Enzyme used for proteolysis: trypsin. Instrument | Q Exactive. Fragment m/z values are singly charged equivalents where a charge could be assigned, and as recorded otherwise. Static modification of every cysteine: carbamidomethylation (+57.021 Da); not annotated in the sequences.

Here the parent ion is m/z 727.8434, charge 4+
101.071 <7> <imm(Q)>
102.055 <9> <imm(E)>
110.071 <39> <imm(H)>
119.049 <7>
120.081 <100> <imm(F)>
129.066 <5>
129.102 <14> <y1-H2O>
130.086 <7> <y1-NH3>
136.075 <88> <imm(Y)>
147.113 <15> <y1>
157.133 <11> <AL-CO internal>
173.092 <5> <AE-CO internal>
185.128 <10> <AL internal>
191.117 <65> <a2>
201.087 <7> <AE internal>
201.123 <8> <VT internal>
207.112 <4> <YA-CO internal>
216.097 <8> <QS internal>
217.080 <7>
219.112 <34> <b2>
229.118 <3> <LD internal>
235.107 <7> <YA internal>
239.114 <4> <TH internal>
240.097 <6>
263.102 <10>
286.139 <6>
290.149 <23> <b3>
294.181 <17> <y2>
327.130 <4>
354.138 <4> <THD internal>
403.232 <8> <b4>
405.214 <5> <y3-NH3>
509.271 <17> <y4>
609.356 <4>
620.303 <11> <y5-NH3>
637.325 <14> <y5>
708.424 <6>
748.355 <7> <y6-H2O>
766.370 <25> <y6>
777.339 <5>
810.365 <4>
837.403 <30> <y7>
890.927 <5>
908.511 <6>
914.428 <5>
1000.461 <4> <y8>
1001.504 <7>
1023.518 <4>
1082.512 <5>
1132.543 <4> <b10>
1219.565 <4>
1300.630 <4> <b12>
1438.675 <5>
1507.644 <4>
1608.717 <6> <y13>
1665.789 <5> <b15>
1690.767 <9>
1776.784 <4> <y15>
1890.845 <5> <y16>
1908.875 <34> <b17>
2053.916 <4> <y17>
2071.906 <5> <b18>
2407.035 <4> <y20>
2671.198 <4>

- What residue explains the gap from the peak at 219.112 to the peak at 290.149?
  A residue mass of 71.037, that of alanine (A), matches the observed gap of 71.037.

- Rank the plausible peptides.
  {"AFALVTHDYNPAHLDNEYAEQSQFK": 0.99}

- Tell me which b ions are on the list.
  b2, b3, b4, b10, b12, b15, b17 and b18.